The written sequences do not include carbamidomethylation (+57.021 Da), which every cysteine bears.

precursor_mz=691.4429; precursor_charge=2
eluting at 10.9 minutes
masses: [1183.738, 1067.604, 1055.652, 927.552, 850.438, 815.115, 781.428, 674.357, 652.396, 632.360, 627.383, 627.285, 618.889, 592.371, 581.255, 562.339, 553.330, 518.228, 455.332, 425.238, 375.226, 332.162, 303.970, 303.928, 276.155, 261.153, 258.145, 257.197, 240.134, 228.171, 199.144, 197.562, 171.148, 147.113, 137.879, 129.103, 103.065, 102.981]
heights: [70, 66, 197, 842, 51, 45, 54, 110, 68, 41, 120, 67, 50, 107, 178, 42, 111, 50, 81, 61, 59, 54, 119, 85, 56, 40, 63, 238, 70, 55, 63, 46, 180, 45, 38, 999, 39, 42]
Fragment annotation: 129.103 y1-H2O, 147.113 y1, 171.148 a2, 199.144 b2, 258.145 y2-H2O, 276.155 y2, 375.226 y3, 425.238 internal PVVE, 455.332 b4, 553.330 internal PVVEK, 592.371 y10^2+, 632.360 y5, 927.552 y8, 1055.652 y9, 1183.738 y10
Hits:
1) VVKKPVVEKVEK | 0.99
Mass error: +0.6 ppm | Share of listed intensity explained: 63% | Cleavages seen: 7 of 11 | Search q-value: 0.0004 | From protein: Titin (Ttn, A2ASS6) | Species: Mus musculus | Order taken from the database: P5-V7, E8-K9

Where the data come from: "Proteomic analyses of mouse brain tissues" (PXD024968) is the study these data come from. Sample origin: Mus musculus. Protease: trypsin. Instrument used: Q Exactive HF. Fragmentation used: HCD.